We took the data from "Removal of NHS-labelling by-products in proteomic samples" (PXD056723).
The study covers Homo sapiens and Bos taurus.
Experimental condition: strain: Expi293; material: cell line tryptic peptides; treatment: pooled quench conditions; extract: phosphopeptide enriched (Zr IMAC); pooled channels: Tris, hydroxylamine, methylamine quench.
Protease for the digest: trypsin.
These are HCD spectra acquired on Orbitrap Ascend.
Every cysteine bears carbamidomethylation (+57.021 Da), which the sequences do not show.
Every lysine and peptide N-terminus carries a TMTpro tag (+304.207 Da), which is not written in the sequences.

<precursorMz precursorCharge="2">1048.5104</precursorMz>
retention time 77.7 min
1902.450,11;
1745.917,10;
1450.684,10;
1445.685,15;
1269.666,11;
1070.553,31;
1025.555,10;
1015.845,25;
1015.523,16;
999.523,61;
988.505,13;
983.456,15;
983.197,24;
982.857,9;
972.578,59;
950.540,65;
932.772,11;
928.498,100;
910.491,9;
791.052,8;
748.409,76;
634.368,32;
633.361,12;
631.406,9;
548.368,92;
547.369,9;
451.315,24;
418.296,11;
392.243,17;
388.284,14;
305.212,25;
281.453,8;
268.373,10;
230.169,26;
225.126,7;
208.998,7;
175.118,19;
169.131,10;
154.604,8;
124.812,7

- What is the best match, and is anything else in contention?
  SLENPT[Phospho]PPFT[Phospho]PK (0.99)

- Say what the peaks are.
  305.212  intact tag
392.243  b1
451.315  y1
548.368  y2
631.406  y3-H3PO4
634.368  b3
748.409  b4
928.498  b6-H3PO4
972.578  y6-H3PO4
999.523  precursor-H3PO4++
1025.555  b7-H3PO4
1070.553  y6
1269.666  b9-H3PO4
1450.684  b10-H3PO4